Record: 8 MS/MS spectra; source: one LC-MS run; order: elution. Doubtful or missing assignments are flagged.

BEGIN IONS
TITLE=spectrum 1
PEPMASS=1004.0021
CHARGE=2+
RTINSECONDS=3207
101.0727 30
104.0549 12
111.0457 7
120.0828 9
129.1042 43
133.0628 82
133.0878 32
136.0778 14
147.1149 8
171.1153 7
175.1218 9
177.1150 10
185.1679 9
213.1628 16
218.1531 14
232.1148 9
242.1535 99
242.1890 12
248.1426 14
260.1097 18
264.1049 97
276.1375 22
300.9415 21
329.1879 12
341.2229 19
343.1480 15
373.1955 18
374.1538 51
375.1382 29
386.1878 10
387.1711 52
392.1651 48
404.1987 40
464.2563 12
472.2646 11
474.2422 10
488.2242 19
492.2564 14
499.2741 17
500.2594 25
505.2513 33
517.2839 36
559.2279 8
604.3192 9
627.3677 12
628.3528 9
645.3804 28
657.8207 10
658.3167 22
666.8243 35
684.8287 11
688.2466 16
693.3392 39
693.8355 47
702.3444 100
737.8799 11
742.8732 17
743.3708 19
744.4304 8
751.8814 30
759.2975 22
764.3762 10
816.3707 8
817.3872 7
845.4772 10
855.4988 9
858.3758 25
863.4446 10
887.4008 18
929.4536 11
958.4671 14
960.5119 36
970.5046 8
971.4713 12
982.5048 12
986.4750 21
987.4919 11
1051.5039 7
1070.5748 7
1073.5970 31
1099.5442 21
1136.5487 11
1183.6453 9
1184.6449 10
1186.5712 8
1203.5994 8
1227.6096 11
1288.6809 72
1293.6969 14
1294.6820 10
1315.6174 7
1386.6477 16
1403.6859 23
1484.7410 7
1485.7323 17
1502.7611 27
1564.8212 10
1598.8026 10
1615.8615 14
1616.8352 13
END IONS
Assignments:
ion	m/z
y1	133.0628
y2	264.1049
y3	392.1651
y4	505.2513
y5	604.3192
b2	276.1375
b3	404.1987
b4	517.2839
b5	645.3804
b10	1203.5994
b11++	666.8243
b12	1403.6859
b12++	702.3444
b13	1502.7611
b13++	751.8814
y3-H2O	374.1538
y3-NH3	375.1382
y4-NH3	488.2242
b3-H2O	386.1878
b3-NH3	387.1711
b4-H2O	499.2741
b4-NH3	500.2594
b5-H2O	627.3677
b5-NH3	628.3528
b10-NH3	1186.5712
b11-NH3	1315.6174
b11-H2O++	657.8207
b11-NH3++	658.3167
b12-NH3	1386.6477
b12-H2O++	693.3392
b12-NH3++	693.8355
b13-H2O	1484.7410
b13-NH3	1485.7323
b13-H2O++	742.8732
b13-NH3++	743.3708
b14-NH3	1598.8026
b15-H2O++	863.4446
b16-NH3++	929.4536
a1	101.0727
a2	248.1426
internal-AV	171.1153
internal-VL-CO	185.1679
internal-VL	213.1628
internal-QM-CO	232.1148
internal-QL	242.1535
internal-LK	242.1890
internal-QM	260.1097
internal-VLQ	341.2229
internal-PMN	343.1480
internal-LQM	373.1955
internal-VLQM	472.2646
internal-PMNSE	559.2279
M immonium	104.0549
F immonium	120.0828
Plausible peptides:
1. QFQLKPMNSEEAVLQMN - 99%
Elemental formula: C86H139N23O28S2; Organism: Brochothrix thermosphacta; Neutral mass: 2005.990 Da; Order not shown by the fragments: Q1-F2, P6-E10

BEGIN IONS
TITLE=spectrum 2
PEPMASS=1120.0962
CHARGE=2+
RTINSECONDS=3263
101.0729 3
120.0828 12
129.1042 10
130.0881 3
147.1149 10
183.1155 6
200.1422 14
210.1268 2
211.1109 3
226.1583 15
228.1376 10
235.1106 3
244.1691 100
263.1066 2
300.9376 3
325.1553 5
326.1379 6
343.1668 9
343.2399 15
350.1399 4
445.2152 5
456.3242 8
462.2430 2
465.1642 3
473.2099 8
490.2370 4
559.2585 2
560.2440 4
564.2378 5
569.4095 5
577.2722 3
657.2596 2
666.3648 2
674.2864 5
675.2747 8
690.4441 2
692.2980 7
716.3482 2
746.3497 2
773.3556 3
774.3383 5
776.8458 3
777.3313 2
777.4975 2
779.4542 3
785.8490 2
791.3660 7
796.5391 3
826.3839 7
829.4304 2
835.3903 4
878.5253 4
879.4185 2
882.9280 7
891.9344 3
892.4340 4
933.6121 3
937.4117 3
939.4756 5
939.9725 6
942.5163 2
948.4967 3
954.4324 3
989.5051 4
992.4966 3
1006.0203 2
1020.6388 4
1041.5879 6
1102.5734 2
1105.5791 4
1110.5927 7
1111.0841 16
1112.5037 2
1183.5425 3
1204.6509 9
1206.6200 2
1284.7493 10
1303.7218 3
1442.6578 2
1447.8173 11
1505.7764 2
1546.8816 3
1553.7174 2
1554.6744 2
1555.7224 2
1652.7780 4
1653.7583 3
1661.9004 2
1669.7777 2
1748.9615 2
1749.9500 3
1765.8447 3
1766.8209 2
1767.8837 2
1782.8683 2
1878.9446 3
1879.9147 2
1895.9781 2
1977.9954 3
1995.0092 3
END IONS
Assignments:
ion	m/z
y1	147.1149
y2	244.1691
y3	343.2399
y4	456.3242
y5	569.4095
y7	796.5391
y8	933.6121
y9	1020.6388
y11	1284.7493
y12	1447.8173
y13	1546.8816
y14	1661.9004
y15	1748.9615
y17++	1006.0203
b2	228.1376
b3	343.1668
b4	490.2370
b5	577.2722
b6	692.2980
b7	791.3660
b8	954.4324
b12	1442.6578
b13++	785.8490
b14	1669.7777
b14++	835.3903
b15	1782.8683
b15++	891.9344
b17	1995.0092
y1-H2O	129.1042
y1-NH3	130.0881
y2-H2O	226.1583
b2-H2O	210.1268
b2-NH3	211.1109
b3-H2O	325.1553
b3-NH3	326.1379
b4-NH3	473.2099
b5-H2O	559.2585
b5-NH3	560.2440
b6-H2O	674.2864
b6-NH3	675.2747
b7-H2O	773.3556
b7-NH3	774.3383
b8-NH3	937.4117
b13-H2O++	776.8458
b13-NH3++	777.3313
b14-H2O++	826.3839
b15-NH3	1765.8447
b15-H2O++	882.9280
b16-H2O++	939.4756
b16-NH3++	939.9725
b17-NH3	1977.9954
b17-NH3++	989.5051
a1	101.0729
a2	200.1422
a4	462.2430
prec-H2O++	1110.5927
prec-NH3++	1111.0841
internal-FS	235.1106
internal-DF	263.1066
internal-DFS	350.1399
F immonium	120.0828
b15++ isotope	892.4340
y15 isotope	1749.9500
Plausible peptides:
1. QVDFSDVYYTSHQVILVPK picked at isotope +1 - 99%
Elemental formula: C104H156N24O31; Neutral mass: 2238.178 Da (M+1 peak); Order not shown by the fragments: Q1-V2, Y9-T10

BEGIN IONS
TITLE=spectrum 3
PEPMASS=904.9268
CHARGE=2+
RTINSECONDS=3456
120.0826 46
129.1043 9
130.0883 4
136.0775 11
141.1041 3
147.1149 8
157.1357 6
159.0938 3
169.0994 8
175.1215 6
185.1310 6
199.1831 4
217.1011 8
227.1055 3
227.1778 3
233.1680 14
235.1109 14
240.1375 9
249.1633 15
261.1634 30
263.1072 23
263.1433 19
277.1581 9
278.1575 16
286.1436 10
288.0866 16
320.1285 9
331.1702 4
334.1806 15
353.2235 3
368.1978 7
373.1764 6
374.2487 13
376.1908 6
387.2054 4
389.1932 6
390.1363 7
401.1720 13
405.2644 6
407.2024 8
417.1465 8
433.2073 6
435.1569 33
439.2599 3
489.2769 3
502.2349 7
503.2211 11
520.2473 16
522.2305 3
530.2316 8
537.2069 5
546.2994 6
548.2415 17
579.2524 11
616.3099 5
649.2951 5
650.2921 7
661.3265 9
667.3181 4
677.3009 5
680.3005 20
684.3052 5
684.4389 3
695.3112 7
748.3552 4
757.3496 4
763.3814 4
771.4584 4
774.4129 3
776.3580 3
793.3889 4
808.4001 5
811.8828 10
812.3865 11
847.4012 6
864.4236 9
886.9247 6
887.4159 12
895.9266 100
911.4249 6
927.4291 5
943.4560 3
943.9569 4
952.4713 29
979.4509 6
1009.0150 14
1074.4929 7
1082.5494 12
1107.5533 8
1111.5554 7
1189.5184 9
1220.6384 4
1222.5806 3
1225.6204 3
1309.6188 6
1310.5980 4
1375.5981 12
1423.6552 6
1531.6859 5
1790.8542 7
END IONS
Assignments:
ion	m/z
y1	175.1215
y4	520.2473
y6	748.3552
y7	911.4249
y8	1074.4929
y9	1189.5184
y10	1375.5981
y12	1531.6859
b2	277.1581
b3	334.1806
y4-H2O	502.2349
y4-NH3	503.2211
y12-H2O++	757.3496
a2	249.1633
Y immonium	136.0775
W immonium	159.0938
Plausible peptides:
1. YLGVWDYYVETEDR picked at isotope +1 - 90%
Elemental formula: C84H114N18O27; Organism: Brochothrix thermosphacta; Neutral mass: 1807.839 Da (M+1 peak); Order not shown by the fragments: Y1-L2, V9-E10, T11-D13

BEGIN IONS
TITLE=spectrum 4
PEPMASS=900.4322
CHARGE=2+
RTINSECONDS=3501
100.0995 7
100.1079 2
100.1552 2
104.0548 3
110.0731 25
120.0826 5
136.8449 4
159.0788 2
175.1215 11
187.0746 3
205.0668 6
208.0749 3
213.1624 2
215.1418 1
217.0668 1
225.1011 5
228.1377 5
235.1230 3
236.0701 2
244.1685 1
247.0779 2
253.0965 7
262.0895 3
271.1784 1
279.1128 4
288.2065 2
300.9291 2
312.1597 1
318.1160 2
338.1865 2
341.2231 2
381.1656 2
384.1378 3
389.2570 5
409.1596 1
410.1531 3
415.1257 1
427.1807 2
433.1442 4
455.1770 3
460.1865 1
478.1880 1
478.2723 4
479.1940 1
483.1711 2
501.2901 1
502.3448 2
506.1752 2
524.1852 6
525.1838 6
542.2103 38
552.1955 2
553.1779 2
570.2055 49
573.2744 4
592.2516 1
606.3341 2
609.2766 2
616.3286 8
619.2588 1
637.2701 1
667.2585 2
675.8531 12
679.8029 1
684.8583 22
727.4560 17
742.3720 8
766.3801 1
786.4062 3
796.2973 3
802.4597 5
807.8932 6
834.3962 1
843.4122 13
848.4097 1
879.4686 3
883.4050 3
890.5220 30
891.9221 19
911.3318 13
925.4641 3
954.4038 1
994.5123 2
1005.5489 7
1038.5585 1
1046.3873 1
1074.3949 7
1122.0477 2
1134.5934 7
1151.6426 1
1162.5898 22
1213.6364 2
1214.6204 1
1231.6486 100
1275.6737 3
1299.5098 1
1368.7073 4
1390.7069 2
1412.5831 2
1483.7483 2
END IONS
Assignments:
ion	m/z
y1	175.1215
y2	338.1865
y6	766.3801
y7	879.4686
y10	1162.5898
y11	1275.6737
y12	1390.7069
b2	205.0668
b3	262.0895
b4	409.1596
b5	524.1852
b6	637.2701
b5-CH4SO	460.1865
b5-H2O	506.1752
b6-CH4SO	573.2744
b6-H2O	619.2588
a4	381.1656
a6	609.2766
M immonium	104.0548
F immonium	120.0826
b5 isotope	525.1838
Plausible peptides:
1. M(+15.99)GGFDLPADLELGEYR picked at isotope +1 - 90%
Elemental formula: C79H119N19O27S; Organism: Brochothrix thermosphacta; Neutral mass: 1798.850 Da (M+1 peak); Order not shown by the fragments: M1-G2, P7-D9, E11-E14

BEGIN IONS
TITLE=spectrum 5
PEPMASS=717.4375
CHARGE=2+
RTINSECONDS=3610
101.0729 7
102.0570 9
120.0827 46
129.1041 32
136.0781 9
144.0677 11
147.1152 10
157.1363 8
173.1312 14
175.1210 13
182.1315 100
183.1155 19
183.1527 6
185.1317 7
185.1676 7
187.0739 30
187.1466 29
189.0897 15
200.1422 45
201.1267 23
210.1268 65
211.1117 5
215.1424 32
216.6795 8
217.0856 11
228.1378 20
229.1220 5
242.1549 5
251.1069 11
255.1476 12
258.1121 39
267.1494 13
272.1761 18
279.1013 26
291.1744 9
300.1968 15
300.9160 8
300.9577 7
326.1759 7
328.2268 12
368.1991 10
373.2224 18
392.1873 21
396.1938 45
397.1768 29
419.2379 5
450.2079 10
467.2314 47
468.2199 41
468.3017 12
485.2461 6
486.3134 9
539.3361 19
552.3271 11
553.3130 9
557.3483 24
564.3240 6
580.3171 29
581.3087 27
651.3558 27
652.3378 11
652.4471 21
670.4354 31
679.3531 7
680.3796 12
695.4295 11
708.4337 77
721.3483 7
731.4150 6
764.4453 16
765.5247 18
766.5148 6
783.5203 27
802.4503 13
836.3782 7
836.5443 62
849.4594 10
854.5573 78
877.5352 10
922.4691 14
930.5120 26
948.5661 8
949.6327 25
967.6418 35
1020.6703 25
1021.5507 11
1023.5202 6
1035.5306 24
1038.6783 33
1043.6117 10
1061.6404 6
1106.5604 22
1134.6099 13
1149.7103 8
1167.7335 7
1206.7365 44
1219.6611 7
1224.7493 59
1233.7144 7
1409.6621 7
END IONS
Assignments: no ion series assigned
Plausible peptides: none found
Neutral mass: 1432.860 Da

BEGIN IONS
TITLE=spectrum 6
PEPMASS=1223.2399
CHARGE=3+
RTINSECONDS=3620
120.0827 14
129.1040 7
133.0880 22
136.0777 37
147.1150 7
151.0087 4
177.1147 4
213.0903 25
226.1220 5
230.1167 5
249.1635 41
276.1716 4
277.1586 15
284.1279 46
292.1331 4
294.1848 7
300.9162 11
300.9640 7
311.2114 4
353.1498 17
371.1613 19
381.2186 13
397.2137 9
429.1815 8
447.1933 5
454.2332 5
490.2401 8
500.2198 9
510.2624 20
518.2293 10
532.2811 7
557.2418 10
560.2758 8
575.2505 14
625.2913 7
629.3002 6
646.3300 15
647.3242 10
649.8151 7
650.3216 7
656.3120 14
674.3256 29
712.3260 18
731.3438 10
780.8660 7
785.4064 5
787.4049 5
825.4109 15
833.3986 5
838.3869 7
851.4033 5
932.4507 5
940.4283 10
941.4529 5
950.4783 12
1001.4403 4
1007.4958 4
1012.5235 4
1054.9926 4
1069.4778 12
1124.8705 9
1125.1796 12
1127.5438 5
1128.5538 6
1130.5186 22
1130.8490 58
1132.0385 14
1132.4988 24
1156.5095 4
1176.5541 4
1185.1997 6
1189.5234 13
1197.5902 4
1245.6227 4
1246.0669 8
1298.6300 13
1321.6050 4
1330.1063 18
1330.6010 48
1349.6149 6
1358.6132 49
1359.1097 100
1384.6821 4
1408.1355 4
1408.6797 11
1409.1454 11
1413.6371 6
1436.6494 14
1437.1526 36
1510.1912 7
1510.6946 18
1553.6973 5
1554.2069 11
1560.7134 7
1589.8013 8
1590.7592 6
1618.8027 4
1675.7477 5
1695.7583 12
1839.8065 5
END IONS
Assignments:
ion	m/z
y1	147.1150
y2	294.1848
y3	381.2186
y4	510.2624
y5	625.2913
y6	712.3260
y7	825.4109
y8	940.4283
y9	1069.4778
y10	1197.5902
y11	1298.6300
y11++	649.8151
y12	1413.6371
y13	1560.7134
y13++	780.8660
y14	1675.7477
y14++	838.3869
y16++	1001.4403
y20++	1189.5234
y21++	1246.0669
y23++	1330.1063
y24++	1358.6132
y25++	1408.1355
y26++	1436.6494
y27++	1510.1912
y28++	1553.6973
y31+++	1130.5186
b2	277.1586
b5	560.2758
b6	647.3242
b8	851.4033
b9	950.4783
b10	1007.4958
y1-H2O	129.1040
y2-H2O	276.1716
y23-NH3++	1321.6050
y24-H2O++	1349.6149
b6-H2O	629.3002
b8-H2O	833.3986
b9-H2O	932.4507
a2	249.1635
a5	532.2811
internal-GPA	226.1220
internal-PDA	284.1279
internal-SFG	292.1331
internal-PDAS	371.1613
internal-PAID	397.2137
internal-YPDA	447.1933
internal-PAIDG	454.2332
internal-PDASF	518.2293
internal-PDASFG	575.2505
F immonium	120.0827
Y immonium	136.0777
y11++ isotope	650.3216
y31+++ isotope	1130.8490
y23++ isotope	1330.6010
y24++ isotope	1359.1097
y26++ isotope	1437.1526
y27++ isotope	1510.6946
y28++ isotope	1554.2069
Plausible peptides:
1. LYPDASFGVGPAIDGGFYYDFDTKEDISDESFK picked at isotope +2 - 99%
Elemental formula: C169H233N35O57; Organism: Brochothrix thermosphacta; Neutral mass: 3666.698 Da (M+2 peak); Order not shown by the fragments: L1-Y2, P3-A5, P11-A12, D14-F17

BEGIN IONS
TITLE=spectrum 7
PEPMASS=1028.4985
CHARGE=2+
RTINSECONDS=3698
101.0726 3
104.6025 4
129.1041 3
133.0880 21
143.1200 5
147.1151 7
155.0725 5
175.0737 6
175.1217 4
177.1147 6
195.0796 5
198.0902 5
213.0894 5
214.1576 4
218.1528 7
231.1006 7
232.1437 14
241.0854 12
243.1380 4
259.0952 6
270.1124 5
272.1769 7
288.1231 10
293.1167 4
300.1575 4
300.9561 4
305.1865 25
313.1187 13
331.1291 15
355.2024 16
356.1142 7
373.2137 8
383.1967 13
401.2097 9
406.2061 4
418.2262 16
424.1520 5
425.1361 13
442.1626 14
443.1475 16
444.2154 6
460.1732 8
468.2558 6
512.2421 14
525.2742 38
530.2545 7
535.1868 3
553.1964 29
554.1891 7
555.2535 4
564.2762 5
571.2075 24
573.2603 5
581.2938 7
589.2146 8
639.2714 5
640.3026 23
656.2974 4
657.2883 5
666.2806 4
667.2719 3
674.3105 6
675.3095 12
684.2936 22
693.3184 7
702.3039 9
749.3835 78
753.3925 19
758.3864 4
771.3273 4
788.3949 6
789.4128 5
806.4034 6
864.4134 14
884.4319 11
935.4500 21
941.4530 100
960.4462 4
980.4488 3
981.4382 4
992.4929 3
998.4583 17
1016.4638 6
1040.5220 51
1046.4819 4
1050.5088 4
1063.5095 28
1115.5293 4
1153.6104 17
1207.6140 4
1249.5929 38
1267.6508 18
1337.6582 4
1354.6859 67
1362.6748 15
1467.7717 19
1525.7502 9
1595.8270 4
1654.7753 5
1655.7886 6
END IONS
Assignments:
ion	m/z
y1	147.1151
y2	218.1528
y3	305.1865
y4	468.2558
y5	525.2742
y6	640.3026
y7	753.3925
y8	884.4319
y9	941.4530
y10	1040.5220
y11	1153.6104
y12	1267.6508
y13	1354.6859
y14	1467.7717
y15	1595.8270
b2	259.0952
b5	589.2146
b6	702.3039
b9	1016.4638
b10	1115.5293
y1-H2O	129.1041
y13-NH3	1337.6582
y15-H2O++	789.4128
b2-H2O	241.0854
b3-H2O	356.1142
b4-H2O	443.1475
b5-H2O	571.2075
b6-H2O	684.2936
b7-H2O	771.3273
b9-H2O	998.4583
a2	231.1006
a6	674.3105
internal-N(+0.98)SQ-H2O	313.1187
internal-N(+0.98)SQ	331.1291
internal-N(+0.98)SQI	444.2154
internal-EN(+0.98)SQ	460.1732
Q immonium	101.0726
Plausible peptides:
1. EEN(+0.98)SQISNLVGMLDGYSAK - 55%
2. EENSQ(+0.98)ISNLVGMLDGYSAK - 40%
The site of the modification is ambiguous.
Neutral mass: 2054.982 Da

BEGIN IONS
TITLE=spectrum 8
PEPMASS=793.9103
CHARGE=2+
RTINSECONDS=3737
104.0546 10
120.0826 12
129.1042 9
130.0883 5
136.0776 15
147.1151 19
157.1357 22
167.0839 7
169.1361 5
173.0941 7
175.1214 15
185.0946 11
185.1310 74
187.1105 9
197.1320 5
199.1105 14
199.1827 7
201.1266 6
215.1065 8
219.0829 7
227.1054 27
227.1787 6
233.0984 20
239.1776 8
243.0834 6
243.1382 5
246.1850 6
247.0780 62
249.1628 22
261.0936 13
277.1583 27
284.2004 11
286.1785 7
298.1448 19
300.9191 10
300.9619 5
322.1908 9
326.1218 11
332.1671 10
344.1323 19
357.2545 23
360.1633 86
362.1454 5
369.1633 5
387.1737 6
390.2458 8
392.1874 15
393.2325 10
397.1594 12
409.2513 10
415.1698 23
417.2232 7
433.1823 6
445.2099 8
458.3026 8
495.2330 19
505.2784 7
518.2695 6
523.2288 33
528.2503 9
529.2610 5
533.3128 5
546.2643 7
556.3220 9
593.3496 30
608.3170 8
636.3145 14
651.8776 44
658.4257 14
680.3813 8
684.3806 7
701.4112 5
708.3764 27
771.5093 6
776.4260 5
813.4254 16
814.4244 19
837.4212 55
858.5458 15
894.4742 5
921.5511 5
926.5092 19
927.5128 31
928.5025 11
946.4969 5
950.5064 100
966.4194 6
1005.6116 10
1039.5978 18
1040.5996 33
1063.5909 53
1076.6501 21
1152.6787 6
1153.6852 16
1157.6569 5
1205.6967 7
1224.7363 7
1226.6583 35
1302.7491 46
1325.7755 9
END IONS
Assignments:
ion	m/z
y1	175.1214
y2	322.1908
y3	393.2325
y5	593.3496
y6	708.3764
y7	837.4212
y8	950.5064
y9	1063.5909
y10	1226.6583
b2	247.0780
b3	360.1633
b4	523.2288
b5	636.3145
a2	219.0829
a3	332.1671
a4	495.2330
a5	608.3170
internal-IYI	390.2458
internal-DIY	392.1874
M immonium	104.0546
F immonium	120.0826
Y immonium	136.0776
Plausible peptides:
1. MDIYIIEDSIAFR picked at isotope +1 - 99%
Elemental formula: C72H112N16O22S; Organism: Brochothrix thermosphacta; Neutral mass: 1585.806 Da (M+1 peak); Order not shown by the fragments: M1-D2, S9-I10

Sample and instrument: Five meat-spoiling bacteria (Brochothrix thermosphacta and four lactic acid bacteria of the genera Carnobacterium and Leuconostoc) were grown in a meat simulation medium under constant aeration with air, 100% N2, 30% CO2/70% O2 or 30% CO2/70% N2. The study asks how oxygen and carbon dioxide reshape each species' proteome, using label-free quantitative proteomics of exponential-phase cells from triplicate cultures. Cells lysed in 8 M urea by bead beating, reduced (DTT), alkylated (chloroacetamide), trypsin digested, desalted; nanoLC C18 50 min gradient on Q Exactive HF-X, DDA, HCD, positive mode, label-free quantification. Proteolysis: trypsin. Data were collected with HCD fragmentation on Q Exactive HF-X.